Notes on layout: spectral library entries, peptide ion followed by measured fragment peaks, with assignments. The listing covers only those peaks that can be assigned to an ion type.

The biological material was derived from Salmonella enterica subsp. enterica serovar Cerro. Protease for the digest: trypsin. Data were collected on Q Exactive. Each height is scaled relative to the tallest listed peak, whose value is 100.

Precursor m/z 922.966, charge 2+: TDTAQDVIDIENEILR
145.097, 6 "int(TA-CO)"
155.081, 6 "int(TA-H2O)"
173.092, 11 "int(TA)"
175.119, 25 "y1+"
187.107, 11 "int(DV-CO)"
189.087, 8 "a2+"
200.103, 6 "int(AQ)"
201.123, 15 "int(ID-CO)"
215.102, 22 "int(DV)"
217.082, 40 "b2+"
229.117, 7 "int(ID)"
244.092, 21 "int(QD)"
288.202, 12 "y2+"
300.118, 36 "b3-H2O+"
301.152, 9 "int(TAQ)"
315.130, 13 "int(AQD)"
318.129, 27 "b3+"
343.161, 16 "int(QDV)"
357.177, 6 "int(IEN)"
371.155, 24 "b4-H2O+"
389.167, 11 "b4+"
401.288, 12 "y3+"
416.176, 11 "int(DTAQ)"
499.214, 6 "b5-H2O+"
517.225, 9 "b5+"
614.237, 11 "b6-H2O+"
632.250, 16 "b6+"
644.370, 24 "y5+"
731.312, 8 "b7+"
773.415, 35 "y6+"
886.497, 47 "y7+"
1001.524, 83 "y8+"
1114.609, 100 "y9+"
1213.675, 31 "y10+"
1328.704, 51 "y11+"
1439.735, 15 "y12-NH3+"
1456.758, 19 "y12+"
1457.762, 22 "y12+ M+1"
1527.797, 7 "y13+"
1528.802, 8 "y13+ M+1"
Probability: 0.99